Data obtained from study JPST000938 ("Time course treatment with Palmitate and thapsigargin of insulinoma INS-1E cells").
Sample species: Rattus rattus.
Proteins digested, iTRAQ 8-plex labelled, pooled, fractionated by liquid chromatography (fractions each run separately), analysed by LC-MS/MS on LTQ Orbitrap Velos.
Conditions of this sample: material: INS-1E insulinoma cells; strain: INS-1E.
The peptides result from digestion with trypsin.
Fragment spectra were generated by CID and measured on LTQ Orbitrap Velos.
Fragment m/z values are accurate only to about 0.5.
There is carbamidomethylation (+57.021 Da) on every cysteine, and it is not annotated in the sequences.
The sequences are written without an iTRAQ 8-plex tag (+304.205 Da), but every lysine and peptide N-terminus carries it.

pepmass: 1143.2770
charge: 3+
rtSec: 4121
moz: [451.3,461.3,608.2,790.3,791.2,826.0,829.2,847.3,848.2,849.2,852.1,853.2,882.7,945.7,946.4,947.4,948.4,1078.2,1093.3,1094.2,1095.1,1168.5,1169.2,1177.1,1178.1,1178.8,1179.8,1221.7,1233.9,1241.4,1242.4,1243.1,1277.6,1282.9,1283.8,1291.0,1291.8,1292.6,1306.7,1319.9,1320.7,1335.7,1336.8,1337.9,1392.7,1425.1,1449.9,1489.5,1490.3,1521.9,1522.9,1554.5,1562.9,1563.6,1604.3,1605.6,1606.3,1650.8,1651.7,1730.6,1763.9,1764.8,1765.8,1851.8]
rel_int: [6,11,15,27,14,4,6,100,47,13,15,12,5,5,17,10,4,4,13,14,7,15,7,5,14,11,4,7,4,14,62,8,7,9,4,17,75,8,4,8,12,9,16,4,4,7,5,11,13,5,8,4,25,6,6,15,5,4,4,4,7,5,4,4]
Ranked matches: {"GVFPFPEVSQEELSEINQFVGPLEK": 0.99}
Modified residues: only the fixed ones; Monoisotopic mass: 3426.8172 Da; Mass error: -2.4 ppm; Intensity explained: 48%; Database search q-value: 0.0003; Stretches of unproven order: G1-V2, P4-F5, P6-Q10, S14-I16, P22-E24
Fragment ions: {"y5": 847.3, "y5 M+1": 848.2, "y4": 790.3, "b20^2": 1291.0, "y6": 946.4, "b5": 852.1, "b3": 608.2, "b18^2": 1168.5, "y4 M+1": 791.2, "b19^2": 1241.4, "y7": 1093.3, "b2": 461.3, "b24^2": 1489.5, "y6 M+1": 947.4, "y9": 1335.7, "b21^2": 1319.9, "b13": 1763.9, "y8": 1221.7, "y5-H2O": 829.2, "y1": 451.3, "b13 M+1": 1764.8, "b12 M+1": 1651.7, "b10": 1392.7, "b12": 1650.8, "b12^2": 826.0}